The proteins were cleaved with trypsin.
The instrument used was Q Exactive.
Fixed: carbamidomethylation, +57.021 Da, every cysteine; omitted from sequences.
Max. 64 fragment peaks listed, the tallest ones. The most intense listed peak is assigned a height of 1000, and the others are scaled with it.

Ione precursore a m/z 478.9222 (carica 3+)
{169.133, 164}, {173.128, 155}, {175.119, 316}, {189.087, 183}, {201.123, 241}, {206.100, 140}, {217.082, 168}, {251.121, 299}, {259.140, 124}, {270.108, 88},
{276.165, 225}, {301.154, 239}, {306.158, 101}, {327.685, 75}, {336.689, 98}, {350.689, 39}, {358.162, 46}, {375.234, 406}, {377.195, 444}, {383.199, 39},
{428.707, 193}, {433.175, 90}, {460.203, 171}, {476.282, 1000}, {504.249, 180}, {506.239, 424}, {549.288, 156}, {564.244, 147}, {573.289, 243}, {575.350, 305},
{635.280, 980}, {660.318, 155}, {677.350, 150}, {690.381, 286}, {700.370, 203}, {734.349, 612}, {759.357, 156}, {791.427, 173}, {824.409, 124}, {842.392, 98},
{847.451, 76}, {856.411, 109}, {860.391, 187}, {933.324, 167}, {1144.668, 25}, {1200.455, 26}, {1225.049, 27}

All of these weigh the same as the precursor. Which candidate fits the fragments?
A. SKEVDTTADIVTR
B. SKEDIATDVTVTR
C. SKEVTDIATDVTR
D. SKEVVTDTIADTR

It's B: SKEDIATDVTVTR. Ion types: b and y; matched: 4 for A, 10 for B, 4 for C and 2 for D.

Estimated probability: 99%
Fragment ions:
mz,ion
175.119,y1
259.140,y2-17
276.165,y2
336.689,y6-18^2
358.162,int EDI
375.234,y3
460.203,b4
476.282,y4
573.289,b5
575.350,y5
690.381,y6
791.427,y7
842.392,b8-18
860.391,b8